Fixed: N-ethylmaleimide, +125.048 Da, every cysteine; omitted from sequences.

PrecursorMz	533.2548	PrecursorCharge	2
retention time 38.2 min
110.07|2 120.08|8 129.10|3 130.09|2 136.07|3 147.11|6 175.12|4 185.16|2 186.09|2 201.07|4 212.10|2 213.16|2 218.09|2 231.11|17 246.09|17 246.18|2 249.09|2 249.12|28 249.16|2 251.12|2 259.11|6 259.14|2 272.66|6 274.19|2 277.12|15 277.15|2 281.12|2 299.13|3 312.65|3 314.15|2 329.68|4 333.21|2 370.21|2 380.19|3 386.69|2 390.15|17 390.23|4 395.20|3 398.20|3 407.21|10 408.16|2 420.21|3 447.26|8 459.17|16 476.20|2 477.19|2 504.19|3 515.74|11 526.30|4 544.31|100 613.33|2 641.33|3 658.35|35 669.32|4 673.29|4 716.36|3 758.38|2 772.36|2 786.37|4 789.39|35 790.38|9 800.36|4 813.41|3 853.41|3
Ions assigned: 147.11 y1+ +K, 246.18 y2+ +V, 333.21 y3+ +S, 390.23 y4+ +G, 447.26 y5+ +G, 544.31 y6+ +P, 272.66 y6++, 658.35 y7+ +N, 329.68 y7++, 789.39 y8+ +M, 395.20 y8++, 277.12 b2+ +EF, 408.16 b3+ +M, 129.10 y1-H2O+, 130.09 y1-NH3+, 526.30 y6-H2O+, 641.33 y7-NH3+, 772.36 y8-NH3+, 386.69 y8-NH3++, 259.11 b2-H2O+, 390.15 b3-H2O+, 504.19 b4-H2O+, 249.12 a2+, 212.10 internal NP, 218.09 internal MN-CO, 246.09 internal MN, 299.13 internal PGGS, 398.20 internal PGGSV, 120.08 immonium F
Proposed sequence: EFMNPGGSVK 99%
Precursor error: -1.0 ppm | Share of listed intensity explained: 70% | Specificity: one end was not made by the enzyme

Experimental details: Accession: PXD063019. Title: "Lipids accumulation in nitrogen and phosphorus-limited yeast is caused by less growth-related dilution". The study covers Yarrowia lipolytica and Rhodotorula toruloides. Sample details: strain: IFO0880; material: cells; method: label-free data-dependent acquisition, Orbitrap Fusion Lumos. Proteins were digested with trypsin. Fragmented using HCD.